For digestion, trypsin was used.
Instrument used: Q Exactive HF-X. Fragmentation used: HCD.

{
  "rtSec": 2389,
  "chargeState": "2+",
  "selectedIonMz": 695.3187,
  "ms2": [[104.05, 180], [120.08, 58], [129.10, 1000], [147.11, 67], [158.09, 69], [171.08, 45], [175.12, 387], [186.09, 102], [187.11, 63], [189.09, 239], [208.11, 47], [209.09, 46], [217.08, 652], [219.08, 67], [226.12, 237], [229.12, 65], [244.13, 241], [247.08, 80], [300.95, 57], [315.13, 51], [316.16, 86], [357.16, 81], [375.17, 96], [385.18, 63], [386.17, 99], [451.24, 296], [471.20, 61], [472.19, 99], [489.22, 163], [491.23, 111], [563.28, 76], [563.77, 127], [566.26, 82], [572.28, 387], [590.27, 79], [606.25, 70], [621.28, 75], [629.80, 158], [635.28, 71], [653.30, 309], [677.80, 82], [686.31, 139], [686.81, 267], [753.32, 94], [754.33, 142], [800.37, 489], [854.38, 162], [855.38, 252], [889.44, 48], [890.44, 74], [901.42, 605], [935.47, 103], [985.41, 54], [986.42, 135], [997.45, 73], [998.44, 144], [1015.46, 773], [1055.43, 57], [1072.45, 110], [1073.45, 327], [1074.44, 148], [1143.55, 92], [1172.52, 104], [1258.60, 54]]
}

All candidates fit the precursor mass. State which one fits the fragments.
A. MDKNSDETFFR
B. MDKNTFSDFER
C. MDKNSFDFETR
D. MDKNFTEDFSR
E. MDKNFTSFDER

Select B (MDKNTFSDFER).

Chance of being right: 99%
Fragment matches: 175.12 is y1 | 451.24 is y3 | 566.26 is y4 | 653.30 is y5 | 800.37 is y6 | 901.42 is y7 | 1015.46 is y8 | 1143.55 is y9 | 572.28 is y9++ | 629.80 is y10++ | 247.08 is b2 | 375.17 is b3 | 489.22 is b4 | 590.27 is b5 | 158.09 is y1-NH3 | 635.28 is y5-H2O | 997.45 is y8-H2O | 998.44 is y8-NH3 | 563.28 is y9-H2O++ | 563.77 is y9-NH3++ | 621.28 is y10-NH3++ | 357.16 is b3-H2O | 471.20 is b4-H2O | 472.19 is b4-NH3 | 219.08 is a2 | 686.31 is precursor-H2O++ | 686.81 is precursor-NH3++ | 244.13 is DK internal | 104.05 is M immonium | 120.08 is F immonium
Probably mixed in: SEVSMTFDNSDR [z=2] - 217.08 is b2 | 491.23 is y4 | 606.25 is y5 | 753.32 is y6 | 854.38 is y7 | 985.41 is y8 | 1072.45 is y9